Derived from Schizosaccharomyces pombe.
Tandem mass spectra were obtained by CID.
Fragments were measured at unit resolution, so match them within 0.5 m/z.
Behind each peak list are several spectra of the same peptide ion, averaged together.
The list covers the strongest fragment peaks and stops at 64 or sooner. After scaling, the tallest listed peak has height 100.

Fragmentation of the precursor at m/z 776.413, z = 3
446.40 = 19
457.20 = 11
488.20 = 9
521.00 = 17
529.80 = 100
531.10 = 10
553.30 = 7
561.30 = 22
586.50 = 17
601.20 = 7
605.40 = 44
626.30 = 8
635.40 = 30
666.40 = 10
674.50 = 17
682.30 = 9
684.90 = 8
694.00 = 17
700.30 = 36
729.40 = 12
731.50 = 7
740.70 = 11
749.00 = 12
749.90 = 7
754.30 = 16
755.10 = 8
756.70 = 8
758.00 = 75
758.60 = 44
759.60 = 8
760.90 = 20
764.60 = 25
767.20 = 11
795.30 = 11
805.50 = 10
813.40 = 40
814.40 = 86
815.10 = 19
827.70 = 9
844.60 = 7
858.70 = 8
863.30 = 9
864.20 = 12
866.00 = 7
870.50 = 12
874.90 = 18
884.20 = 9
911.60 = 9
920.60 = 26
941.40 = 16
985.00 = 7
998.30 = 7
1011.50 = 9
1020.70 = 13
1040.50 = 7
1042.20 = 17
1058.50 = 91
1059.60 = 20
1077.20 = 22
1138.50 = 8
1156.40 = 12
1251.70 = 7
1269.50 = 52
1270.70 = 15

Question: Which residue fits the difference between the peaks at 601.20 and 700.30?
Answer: The difference is 99.10, which corresponds to valine (V), residue mass 99.07.

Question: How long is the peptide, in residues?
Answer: 22 residues.

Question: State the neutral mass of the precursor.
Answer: First m/z − 1.00728, then × 3: 2326.217 Da.

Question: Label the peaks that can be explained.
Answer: 529.80: y9(2+), 1058.50: y9, 814.40: y15(2+), 758.00: y14(2+), 1269.50: b13, 813.40: b8, 700.30: b7, 635.40: b13(2+), 920.60: y17(2+), 1077.20: b21(2+), 561.30: y5, 1059.60: y9 iso1, 874.90: b17-H2O(2+), 694.00: y12(2+), 1042.20: y20(2+), 586.50: y10(2+), 941.40: b10, 1270.70: b13 iso1, 1020.70: b20(2+), 864.20: y16(2+), 870.50: b9, 729.40: y13(2+), 749.00: y14-H2O(2+), 795.30: b8-H2O, 805.50: y15-H2O(2+), 488.20: b5, 1011.50: b20-H2O(2+), 682.30: b7-H2O, 884.20: b17(2+), 911.60: y17-H2O(2+), 827.70: b16(2+), 626.30: b13-H2O(2+), 1138.50: b12-H2O, 1040.50: y9-H2O, 1251.70: b13-H2O, 601.20: b6, 985.00: b19(2+)

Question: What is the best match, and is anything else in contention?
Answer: DESGVLVLGATNIPWTLDSAIR
How sure: 99%

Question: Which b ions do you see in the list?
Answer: b5, b6, b7, b8, b9, b10, b13, b16, b17, b19, b20 and b21.

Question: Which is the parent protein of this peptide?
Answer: Suppressor protein of bem1/bed5 double mutants (vps4, Q09803), residues 262 to 283.

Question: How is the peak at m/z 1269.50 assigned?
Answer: m/z 1269.50 corresponds to b13, i.e. the first 13 residues (DESGVLVLGATNI), charge 1+.

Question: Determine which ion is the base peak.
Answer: The ion y9(2+) gives the peak at m/z 529.80; it corresponds to the last 9 residues (PWTLDSAIR), charge 2+.